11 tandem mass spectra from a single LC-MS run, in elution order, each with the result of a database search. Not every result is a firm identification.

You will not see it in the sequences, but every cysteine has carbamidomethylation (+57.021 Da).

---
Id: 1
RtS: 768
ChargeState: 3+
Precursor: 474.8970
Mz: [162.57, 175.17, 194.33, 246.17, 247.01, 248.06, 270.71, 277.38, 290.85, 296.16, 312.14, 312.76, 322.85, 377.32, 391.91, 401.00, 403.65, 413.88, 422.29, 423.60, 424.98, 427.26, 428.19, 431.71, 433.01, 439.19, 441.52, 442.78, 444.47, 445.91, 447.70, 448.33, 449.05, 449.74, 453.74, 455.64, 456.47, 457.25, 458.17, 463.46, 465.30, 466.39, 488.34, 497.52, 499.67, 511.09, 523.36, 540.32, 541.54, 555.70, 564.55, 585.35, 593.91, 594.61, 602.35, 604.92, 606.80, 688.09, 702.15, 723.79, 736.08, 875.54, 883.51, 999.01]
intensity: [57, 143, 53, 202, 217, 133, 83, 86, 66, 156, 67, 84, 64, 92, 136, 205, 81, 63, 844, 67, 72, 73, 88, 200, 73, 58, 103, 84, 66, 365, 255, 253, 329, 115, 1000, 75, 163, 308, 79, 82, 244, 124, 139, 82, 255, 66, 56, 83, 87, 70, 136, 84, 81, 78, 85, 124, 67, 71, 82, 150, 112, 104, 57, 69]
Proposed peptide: GTHETPIM(ox)HIDR
Chance of being right: 85%
Modifications: oxidation on M8
Calculated monoisotopic mass: 1421.6721 Da
Explained intensity: 28%
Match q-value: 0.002
Explained peaks: 175.17 is y1, 270.71 is y4²⁺, 296.16 is b3, 312.14 is b6²⁺, 391.91 is y6-H2O²⁺, 401.00 is y6²⁺, 422.29 is y10³⁺, 449.05 is y7²⁺, 499.67 is y8²⁺, 511.09 is b9²⁺, 523.36 is y4-NH3, 540.32 is y4, 564.55 is y9²⁺, 883.51 is b8

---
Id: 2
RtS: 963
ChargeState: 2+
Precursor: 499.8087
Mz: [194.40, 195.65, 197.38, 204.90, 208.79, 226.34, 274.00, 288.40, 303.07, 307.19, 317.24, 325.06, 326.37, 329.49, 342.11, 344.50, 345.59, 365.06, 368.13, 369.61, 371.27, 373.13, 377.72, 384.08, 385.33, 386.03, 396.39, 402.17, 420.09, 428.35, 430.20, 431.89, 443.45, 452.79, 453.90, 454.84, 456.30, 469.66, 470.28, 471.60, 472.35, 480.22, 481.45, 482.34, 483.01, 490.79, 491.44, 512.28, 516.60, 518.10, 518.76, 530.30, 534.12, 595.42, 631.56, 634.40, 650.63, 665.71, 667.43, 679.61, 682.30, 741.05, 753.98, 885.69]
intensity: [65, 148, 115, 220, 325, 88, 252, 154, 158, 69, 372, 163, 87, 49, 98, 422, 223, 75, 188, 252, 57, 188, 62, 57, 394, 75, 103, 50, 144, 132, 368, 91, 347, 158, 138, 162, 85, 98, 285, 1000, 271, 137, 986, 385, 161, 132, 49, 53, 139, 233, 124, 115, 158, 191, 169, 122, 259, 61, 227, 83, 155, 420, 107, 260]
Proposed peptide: none found

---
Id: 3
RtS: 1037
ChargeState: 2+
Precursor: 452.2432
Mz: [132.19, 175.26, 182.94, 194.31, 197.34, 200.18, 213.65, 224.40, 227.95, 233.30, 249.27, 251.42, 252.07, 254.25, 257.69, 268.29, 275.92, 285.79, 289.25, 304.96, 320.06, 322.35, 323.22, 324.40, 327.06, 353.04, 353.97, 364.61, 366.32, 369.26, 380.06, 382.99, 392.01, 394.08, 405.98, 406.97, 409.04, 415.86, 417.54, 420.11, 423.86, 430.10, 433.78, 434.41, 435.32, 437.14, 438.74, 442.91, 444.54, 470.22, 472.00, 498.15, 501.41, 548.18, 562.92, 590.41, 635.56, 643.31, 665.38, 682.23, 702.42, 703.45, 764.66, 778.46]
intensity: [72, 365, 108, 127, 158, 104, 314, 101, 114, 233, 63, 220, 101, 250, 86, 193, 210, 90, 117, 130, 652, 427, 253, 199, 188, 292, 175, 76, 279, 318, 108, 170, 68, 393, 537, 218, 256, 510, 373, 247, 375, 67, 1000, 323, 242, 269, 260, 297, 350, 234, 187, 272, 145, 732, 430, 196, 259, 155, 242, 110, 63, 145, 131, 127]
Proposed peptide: no confident match

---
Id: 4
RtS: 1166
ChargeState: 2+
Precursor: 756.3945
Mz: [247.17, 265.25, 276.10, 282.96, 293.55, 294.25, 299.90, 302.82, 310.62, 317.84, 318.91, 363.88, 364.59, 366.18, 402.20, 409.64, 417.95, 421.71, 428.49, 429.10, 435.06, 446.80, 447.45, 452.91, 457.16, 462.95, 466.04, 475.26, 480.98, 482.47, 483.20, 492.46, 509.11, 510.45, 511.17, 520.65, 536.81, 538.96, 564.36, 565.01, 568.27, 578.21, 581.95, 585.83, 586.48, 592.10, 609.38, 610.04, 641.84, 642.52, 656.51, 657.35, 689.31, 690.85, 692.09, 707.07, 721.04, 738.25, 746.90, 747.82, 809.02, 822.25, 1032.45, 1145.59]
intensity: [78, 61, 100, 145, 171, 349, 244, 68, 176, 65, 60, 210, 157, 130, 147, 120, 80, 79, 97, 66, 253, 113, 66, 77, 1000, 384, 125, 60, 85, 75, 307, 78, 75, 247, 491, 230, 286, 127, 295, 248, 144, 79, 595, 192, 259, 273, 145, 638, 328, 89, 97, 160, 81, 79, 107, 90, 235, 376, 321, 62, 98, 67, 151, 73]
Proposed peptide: no confident match

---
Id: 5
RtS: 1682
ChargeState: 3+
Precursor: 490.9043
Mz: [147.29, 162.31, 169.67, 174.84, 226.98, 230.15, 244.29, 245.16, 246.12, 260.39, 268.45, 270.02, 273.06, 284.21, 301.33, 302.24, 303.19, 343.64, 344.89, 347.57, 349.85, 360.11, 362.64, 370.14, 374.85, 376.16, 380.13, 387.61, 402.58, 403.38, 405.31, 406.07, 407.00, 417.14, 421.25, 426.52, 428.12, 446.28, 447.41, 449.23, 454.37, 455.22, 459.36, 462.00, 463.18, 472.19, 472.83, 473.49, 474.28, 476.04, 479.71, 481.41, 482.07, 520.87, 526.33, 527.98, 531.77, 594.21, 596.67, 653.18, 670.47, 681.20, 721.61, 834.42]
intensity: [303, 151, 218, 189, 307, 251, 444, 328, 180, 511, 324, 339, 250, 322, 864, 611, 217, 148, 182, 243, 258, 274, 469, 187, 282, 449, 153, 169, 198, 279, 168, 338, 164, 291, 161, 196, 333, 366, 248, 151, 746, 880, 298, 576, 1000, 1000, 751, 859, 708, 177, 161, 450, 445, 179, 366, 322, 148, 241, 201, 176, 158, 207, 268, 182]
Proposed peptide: not identified

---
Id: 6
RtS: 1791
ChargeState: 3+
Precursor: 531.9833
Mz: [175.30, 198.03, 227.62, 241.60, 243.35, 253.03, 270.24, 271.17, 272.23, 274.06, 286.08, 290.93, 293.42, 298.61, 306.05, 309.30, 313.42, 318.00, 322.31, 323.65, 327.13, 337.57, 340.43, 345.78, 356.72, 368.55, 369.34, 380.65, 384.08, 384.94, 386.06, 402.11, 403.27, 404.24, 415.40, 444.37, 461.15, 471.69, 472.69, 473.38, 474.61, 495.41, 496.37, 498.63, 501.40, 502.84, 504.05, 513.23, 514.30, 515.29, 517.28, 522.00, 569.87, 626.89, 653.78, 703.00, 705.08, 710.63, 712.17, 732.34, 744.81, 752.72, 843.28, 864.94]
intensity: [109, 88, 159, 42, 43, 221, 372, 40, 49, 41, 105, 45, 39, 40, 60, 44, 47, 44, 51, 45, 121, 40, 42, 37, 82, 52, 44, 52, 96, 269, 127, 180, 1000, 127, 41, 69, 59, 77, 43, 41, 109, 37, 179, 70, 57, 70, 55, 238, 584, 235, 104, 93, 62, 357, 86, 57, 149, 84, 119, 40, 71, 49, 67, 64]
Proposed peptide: unidentified

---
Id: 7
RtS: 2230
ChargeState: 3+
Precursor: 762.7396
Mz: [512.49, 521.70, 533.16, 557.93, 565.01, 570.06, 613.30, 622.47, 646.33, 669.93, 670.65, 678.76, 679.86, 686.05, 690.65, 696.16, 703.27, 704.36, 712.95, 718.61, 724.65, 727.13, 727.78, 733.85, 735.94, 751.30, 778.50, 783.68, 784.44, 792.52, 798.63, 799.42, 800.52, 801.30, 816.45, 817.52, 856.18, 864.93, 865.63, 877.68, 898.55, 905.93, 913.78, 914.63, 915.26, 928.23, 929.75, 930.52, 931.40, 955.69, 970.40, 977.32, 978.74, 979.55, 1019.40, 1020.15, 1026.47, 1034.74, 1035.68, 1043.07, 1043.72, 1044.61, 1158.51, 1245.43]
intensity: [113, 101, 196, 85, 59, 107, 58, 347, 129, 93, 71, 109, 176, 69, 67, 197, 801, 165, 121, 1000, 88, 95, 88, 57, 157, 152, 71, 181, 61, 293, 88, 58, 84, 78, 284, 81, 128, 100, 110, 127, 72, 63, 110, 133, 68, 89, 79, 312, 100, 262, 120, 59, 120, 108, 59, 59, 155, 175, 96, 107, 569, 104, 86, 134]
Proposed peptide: not identified

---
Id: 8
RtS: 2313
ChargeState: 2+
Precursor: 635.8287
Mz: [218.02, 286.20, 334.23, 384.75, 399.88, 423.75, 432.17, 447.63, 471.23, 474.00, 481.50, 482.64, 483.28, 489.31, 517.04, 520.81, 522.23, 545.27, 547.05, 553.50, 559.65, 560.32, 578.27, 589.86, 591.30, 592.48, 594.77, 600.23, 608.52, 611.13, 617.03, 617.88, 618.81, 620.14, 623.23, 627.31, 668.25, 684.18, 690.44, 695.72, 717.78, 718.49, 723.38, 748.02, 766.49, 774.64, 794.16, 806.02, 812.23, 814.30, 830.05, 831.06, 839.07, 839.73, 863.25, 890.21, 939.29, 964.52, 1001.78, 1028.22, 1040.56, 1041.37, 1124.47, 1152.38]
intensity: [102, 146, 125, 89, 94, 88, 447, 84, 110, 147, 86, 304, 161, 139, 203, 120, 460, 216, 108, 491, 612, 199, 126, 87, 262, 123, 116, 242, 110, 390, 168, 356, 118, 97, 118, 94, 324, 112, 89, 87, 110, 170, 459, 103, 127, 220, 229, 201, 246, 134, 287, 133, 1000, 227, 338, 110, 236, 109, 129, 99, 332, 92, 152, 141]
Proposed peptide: ELAYAYINWK
Chance of being right: 70%
Explained peaks: 286.20 is a3, 560.32 is y4, 723.38 is y5, 1124.47 is b9

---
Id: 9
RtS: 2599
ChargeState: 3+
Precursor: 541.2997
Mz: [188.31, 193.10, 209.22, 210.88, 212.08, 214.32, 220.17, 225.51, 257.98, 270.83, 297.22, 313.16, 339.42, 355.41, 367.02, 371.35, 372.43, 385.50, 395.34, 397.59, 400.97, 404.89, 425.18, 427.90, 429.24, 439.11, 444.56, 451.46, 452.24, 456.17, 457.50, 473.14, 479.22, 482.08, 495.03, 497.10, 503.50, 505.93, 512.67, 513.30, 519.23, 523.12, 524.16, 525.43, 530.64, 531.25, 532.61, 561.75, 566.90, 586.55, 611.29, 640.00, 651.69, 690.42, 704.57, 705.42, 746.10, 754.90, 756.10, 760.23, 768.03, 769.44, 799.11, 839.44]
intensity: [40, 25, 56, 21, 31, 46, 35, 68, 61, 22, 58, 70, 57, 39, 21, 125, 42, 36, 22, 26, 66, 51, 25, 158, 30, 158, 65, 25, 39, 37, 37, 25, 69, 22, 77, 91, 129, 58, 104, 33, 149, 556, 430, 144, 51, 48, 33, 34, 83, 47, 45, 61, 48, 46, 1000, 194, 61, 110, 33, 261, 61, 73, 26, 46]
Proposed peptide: unknown

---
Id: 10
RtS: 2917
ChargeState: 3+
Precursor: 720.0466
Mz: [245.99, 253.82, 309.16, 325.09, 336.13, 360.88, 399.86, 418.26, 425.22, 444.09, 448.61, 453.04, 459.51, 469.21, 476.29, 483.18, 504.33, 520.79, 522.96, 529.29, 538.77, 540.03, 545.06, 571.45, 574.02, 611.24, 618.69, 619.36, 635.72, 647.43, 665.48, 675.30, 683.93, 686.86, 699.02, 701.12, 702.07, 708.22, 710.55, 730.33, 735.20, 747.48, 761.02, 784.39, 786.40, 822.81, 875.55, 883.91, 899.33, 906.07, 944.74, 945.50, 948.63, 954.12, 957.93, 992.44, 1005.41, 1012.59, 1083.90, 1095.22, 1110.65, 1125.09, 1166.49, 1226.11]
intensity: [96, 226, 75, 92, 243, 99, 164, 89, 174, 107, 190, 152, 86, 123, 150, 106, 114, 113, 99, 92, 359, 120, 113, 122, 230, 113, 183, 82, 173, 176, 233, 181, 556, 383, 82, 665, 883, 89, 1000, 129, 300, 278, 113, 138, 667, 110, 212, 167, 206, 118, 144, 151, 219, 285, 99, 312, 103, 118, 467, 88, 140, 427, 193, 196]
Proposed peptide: none found

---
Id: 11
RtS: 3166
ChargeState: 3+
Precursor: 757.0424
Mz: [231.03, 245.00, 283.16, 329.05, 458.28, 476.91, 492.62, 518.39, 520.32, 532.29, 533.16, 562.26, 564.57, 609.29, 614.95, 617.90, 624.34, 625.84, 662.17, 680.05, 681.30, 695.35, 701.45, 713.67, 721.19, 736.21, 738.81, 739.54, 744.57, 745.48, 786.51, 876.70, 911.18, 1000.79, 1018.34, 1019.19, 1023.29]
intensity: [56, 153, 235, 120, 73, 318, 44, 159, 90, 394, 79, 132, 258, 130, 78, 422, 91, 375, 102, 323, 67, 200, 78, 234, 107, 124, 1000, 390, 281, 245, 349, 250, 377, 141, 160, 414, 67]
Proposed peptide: unidentified

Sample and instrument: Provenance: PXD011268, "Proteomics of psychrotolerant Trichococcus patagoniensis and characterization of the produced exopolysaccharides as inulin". The material is from Trichococcus patagoniensis. Conditions of this sample: strain: DSM 18806T; material: cells; treatment: growth at 30 °C; extract: French press lysate, in-gel tryptic digest; fraction: gel slice b. The digestion used trypsin. Data were collected with CID fragmentation on LTQ Orbitrap. Fragment m/z values are accurate only to about 0.5.